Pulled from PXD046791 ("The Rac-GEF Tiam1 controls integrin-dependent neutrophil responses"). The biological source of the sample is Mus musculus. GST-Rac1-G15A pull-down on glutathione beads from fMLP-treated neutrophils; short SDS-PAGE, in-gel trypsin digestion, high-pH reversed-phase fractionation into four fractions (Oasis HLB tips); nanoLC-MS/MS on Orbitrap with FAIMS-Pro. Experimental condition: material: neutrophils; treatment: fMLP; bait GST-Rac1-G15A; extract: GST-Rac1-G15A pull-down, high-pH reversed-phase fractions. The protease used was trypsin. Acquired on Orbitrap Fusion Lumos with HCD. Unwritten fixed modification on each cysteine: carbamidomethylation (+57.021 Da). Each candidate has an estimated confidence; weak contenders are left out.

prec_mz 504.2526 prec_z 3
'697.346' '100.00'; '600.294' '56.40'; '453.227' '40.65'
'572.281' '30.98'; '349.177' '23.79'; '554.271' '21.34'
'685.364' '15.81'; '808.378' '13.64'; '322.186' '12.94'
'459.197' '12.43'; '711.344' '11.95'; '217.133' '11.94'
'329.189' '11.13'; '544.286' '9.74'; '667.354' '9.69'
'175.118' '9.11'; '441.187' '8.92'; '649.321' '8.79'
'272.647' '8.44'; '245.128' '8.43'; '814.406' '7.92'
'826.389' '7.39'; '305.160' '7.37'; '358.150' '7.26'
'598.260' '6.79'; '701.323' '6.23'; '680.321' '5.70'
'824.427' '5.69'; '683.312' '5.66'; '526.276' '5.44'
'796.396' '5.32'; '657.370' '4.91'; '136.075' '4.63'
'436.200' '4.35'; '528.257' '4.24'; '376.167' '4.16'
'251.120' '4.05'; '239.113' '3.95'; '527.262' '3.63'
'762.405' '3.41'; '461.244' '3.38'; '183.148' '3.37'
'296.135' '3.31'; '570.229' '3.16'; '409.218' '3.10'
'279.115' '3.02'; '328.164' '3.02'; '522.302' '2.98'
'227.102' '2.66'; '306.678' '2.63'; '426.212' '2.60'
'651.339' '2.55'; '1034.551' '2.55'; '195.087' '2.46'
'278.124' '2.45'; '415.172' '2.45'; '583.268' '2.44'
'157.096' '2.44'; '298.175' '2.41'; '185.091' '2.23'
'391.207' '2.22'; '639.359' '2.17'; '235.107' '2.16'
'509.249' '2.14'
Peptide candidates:
1. YGHTLIQ(+0.98)PFMFR	confident
Calculated monoisotopic mass: 1509.7439 Da | Error: -5.2 ppm | Intensity explained: 77% | Bonds covered: 9 of 11 | From protein: Myeloperoxidase (Mpo, P11247) | Position in protein: 474-485 | Species: Mus musculus | Neutral mass: 1509.736 Da | Order taken from the database: Y1-H3
Matched peaks:
136.075	imm Y
175.118	y1
195.087	internal-GH
217.133	internal-PF-CO
227.102	internal-Q(+0.98)P
239.113	internal-HT
245.128	internal-PF
251.120	internal-FM-CO
278.124	internal-GHT-H2O
279.115	internal-FM
296.135	internal-GHT
305.160	y2-NH3
322.186	y2
349.177	y5 2+
358.150	b3
376.167	internal-PFM
409.218	internal-GHTL
436.200	y3-NH3
441.187	b4-H2O
453.227	y3
459.197	b4
544.286	a5
554.271	b5-H2O
572.281	b5
583.268	y4-NH3
600.294	y4
657.370	a6
667.354	b6-H2O
680.321	y5-NH3
685.364	b6
697.346	y5
796.396	b7-H2O
814.406	b7
826.389	y6